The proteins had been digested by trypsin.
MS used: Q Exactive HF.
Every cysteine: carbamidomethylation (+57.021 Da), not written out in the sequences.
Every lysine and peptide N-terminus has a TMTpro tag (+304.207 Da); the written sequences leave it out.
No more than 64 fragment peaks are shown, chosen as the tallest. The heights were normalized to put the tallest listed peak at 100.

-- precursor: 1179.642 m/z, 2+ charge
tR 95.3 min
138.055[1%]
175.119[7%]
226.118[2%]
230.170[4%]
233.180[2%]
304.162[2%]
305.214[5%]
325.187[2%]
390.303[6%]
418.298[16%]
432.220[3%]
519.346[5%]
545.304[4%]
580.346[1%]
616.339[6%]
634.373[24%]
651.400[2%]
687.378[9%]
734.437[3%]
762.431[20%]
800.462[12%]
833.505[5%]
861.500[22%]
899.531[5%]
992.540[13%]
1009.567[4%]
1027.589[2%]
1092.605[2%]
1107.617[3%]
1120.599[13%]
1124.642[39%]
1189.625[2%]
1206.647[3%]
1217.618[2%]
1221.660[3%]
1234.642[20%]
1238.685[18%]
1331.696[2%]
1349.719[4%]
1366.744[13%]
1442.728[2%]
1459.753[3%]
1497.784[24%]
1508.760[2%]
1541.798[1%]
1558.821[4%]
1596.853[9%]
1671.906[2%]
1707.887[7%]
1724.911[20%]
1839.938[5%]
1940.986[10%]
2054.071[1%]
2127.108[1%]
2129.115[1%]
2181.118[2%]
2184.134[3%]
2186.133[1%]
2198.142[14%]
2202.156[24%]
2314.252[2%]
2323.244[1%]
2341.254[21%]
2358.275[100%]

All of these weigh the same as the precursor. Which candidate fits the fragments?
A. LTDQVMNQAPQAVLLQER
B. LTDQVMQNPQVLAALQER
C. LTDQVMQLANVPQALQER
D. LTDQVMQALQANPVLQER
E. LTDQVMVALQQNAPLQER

Select B (LTDQVMQNPQVLAALQER). b and y ion matches: 19 for A, 29 for B, 20 for C, 19 for D and 17 for E.

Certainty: firm
Annotation:
  175.119 y1
  226.118 PQ internal
  304.162 y2
  305.214 intact tag
  325.187 PQV internal
  390.303 a1
  418.298 b1
  432.220 y3
  519.346 b2
  545.304 y4
  580.346 PQVLAA internal
  616.339 y5
  634.373 b3
  687.378 y6
  734.437 a4
  762.431 b4
  800.462 y7
  833.505 a5
  861.500 b5
  899.531 y8
  992.540 b6
  1027.589 y9
  1092.605 a7
  1107.617 y10-NH3
  1120.599 b7
  1124.642 y10
  1206.647 a8
  1217.618 b8-NH3
  1221.660 y11-NH3
  1234.642 b8
  1238.685 y11
  1331.696 b9
  1349.719 y12-NH3
  1366.744 y12
  1442.728 b10-NH3
  1459.753 b10
  1497.784 y13
  1541.798 b11-NH3
  1558.821 b11
  1596.853 y14
  1671.906 b12
  1707.887 y15-NH3
  1724.911 y15
  1839.938 y16
  1940.986 y17
  2358.275 p